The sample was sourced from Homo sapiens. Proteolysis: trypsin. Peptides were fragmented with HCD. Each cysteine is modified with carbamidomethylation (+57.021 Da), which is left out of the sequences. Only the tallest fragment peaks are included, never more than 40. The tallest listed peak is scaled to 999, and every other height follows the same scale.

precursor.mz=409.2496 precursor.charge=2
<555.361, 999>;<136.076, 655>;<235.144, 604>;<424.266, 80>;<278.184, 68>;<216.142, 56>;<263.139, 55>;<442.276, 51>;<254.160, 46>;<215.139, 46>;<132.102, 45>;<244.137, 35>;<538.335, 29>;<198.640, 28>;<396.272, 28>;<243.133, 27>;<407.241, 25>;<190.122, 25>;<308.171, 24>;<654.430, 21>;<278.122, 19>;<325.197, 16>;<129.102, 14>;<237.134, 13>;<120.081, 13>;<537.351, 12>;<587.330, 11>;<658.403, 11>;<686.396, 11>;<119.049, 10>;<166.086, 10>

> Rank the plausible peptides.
{"YVPRAVL": "highly likely, 90%"}

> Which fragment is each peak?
{"132.102": "y1", "136.076": "imm Y", "235.144": "a2", "254.160": "internal PR", "263.139": "b2", "278.184": "y5²⁺", "325.197": "internal PRA", "424.266": "internal VPRA", "538.335": "y5-NH3", "555.361": "y5", "587.330": "b5", "654.430": "y6", "658.403": "a6", "686.396": "b6"}

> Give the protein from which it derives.
Tubulin beta-4A chain (TUBB4A, P04350), residues 59 to 65; the same sequence is also encoded elsewhere (other genes: 4).

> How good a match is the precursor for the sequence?
The error is -1.4 ppm relative to the theoretical m/z of 409.2502.

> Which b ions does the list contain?
b2, b5 and b6.